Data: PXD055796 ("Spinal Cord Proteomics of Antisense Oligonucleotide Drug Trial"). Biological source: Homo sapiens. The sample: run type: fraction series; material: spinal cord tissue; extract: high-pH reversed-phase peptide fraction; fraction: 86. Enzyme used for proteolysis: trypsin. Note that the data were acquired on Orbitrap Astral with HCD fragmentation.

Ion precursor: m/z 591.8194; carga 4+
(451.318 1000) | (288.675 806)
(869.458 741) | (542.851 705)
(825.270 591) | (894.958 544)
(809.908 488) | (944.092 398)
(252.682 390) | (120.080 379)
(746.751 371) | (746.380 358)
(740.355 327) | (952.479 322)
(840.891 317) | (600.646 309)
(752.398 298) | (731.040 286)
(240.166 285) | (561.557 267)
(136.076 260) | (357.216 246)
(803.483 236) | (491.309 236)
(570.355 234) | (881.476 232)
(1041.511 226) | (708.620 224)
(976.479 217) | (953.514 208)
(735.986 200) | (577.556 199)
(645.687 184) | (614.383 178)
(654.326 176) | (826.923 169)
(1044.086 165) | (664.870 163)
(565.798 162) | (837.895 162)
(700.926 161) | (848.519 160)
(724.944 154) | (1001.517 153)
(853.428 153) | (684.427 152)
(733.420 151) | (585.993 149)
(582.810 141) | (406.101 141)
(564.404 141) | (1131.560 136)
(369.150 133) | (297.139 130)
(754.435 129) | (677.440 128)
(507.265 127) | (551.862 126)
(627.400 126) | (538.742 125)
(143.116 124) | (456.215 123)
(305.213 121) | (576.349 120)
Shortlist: no reliable match